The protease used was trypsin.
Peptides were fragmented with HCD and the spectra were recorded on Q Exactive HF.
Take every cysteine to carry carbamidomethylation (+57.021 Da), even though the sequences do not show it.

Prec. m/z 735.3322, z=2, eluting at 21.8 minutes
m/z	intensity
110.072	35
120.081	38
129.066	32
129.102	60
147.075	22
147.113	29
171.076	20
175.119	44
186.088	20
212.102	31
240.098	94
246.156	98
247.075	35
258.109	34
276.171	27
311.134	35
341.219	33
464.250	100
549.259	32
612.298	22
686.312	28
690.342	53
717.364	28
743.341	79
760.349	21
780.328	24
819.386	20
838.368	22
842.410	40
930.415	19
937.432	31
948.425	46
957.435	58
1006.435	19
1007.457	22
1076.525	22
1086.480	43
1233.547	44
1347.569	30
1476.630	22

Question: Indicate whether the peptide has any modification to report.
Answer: No reportable modification.

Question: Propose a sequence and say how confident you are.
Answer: MDFKEEPEPGYK [very strong]

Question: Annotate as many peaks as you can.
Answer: 120.08 Imm-F | 129.10 y1-18 | 147.11 y1 | 247.08 b2 | 464.25 y4 | 612.30 y10(2+) | 690.34 y6 | 780.33 b6 | 819.39 y7 | 930.42 y8-18 | 948.43 y8 | 1076.53 y9
Probable co-eluting peptide: EQAGGDATENFEDVGHSTDAR, charge 3, m/z 735.98; its peaks: 175.12 y1 | 246.16 y2 | 258.11 b2 | 549.26 y5 | 743.34 y7 | 842.41 y8 | 957.44 y9 | 1086.48 y10 | 1233.55 y11 | 1476.63 y13